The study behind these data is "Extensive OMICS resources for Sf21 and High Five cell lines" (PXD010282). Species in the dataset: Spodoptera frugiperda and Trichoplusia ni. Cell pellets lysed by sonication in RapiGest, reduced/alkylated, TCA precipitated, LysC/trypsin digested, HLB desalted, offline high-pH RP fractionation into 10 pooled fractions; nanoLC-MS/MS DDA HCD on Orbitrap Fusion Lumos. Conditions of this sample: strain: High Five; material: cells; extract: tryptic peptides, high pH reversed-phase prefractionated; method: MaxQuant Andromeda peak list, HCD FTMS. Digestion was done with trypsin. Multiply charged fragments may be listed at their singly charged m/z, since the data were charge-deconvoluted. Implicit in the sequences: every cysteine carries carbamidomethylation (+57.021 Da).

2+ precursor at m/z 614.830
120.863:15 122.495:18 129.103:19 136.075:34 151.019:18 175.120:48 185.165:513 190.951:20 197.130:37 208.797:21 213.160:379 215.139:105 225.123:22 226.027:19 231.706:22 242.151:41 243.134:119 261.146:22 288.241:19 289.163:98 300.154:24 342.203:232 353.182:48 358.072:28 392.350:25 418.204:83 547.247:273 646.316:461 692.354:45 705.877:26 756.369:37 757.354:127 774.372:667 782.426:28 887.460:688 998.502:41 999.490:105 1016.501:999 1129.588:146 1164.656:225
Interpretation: VLELQVEENR
Conf.: 99%
Mods: none | Calculated monoisotopic mass: 1227.6459 Da | Intensity explained: 85% | Precursor neutral mass: 1227.645 Da | Order not fixed by the main ion series: none
Annotation: 175.120 [y1], 185.165 [a2], 213.160 [b2], 215.139 [LE-CO internal], 225.123 [LE-H2O internal], 242.151 [LQ internal], 243.134 [LE internal], 289.163 [y2], 342.203 [b3], 418.204 [y3], 547.247 [y4], 646.316 [y5], 756.369 [y6-H2O], 757.354 [y6-NH3], 774.372 [y6], 887.460 [y7], 1016.501 [y8], 1129.588 [y9]